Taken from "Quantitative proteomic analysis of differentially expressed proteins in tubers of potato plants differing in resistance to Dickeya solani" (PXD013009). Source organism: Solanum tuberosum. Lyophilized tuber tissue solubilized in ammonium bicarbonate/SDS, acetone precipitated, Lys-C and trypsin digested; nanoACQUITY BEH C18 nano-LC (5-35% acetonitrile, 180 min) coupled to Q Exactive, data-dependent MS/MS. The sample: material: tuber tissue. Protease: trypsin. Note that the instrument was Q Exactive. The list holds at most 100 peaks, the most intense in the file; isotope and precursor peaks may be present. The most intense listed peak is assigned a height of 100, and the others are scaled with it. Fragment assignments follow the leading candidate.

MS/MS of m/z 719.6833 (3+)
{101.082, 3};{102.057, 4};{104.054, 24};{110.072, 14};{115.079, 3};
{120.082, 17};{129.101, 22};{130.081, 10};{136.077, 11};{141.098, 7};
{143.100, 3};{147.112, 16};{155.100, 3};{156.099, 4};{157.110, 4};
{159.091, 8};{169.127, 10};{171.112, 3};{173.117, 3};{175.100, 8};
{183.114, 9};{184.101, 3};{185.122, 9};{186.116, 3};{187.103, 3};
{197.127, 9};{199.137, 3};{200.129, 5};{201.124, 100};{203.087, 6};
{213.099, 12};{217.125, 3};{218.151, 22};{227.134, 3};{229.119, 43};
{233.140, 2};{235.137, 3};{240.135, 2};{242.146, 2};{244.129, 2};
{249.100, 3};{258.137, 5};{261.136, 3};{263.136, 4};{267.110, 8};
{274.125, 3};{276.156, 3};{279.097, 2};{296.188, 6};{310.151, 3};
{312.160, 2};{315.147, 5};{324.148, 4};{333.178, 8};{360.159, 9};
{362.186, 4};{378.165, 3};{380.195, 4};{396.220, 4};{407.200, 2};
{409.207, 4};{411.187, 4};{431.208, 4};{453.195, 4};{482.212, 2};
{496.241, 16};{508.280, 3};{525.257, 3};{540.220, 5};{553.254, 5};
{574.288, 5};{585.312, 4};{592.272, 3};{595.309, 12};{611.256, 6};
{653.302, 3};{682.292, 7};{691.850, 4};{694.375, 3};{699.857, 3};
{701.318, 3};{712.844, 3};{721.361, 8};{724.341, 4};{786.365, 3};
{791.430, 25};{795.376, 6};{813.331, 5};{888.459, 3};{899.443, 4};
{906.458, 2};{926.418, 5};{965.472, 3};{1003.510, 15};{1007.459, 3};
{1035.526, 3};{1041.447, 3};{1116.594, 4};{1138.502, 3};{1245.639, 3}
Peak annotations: immonium E (102.057) | immonium M (104.054) | immonium H (110.072) | y1-H2O+ (129.101) | immonium Y (136.077) | y1+ (147.112) | immonium W (159.091) | int PV (197.127) | a2+ (201.124) | y2+ (218.151) | b2+ (229.119) | int HE-H2O (249.100) | int HE (267.110) | int YD (279.097) | int WH (324.148) | y3+ (333.178) | b3+ (360.159) | int VYD (378.165) | int HEL (380.195) | y7++ (396.220) | int PDPV (409.207) | int ASWH (482.212) | y4+ (496.241) | int PDPVV (508.280) | int SWHE (540.220) | int PVVYD (574.288) | y5+ (595.309) | y12++ (691.850) | y6+ (694.375) | y7+ (791.430) | y16++ (899.443) | y8+ (906.458) | y9+ (1003.510) | b9+ (1041.447) | y10+ (1116.594) | y11+ (1245.639)
Candidate: DLMAASWHELPDPVVYDAK
Confidence: 0.99
Formula: C98H145N23O30S
Mass error: +1.5 ppm
Matched intensity: 60%
Bonds covered: 14 of 18
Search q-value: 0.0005
Observed mass: 2156.028 Da
Order taken from the database: D1-L2, A4-W7